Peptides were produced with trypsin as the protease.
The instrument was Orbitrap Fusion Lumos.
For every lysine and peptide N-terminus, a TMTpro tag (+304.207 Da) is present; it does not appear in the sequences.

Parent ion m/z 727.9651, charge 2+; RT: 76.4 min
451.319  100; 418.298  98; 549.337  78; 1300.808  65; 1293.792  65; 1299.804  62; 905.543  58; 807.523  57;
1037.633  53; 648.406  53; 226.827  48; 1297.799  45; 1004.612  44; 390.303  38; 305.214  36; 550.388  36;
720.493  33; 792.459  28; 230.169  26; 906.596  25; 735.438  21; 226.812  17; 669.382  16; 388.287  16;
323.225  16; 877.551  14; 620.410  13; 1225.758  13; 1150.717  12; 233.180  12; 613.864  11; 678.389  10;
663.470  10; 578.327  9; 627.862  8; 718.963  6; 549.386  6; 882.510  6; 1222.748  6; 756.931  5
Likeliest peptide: IMVSGLVK
Confidence: 0.99
Mods: only the fixed ones; Chemical formula: C54[13C]14H121N11[15N]4O16S; Bonds covered: 7 of 7
Annotated peaks: 451.32 y1, 418.30 b1, 549.34 b2, 905.54 b6, 807.52 y5, 1037.63 y7, 648.41 b3, 1004.61 b7, 390.30 a1, 305.21 tag ion, 550.39 y2, 720.49 y4, 792.46 b5, 906.60 y6, 735.44 b4, 877.55 a6, 620.41 a3, 663.47 y3, 718.96 precursor-H2O^2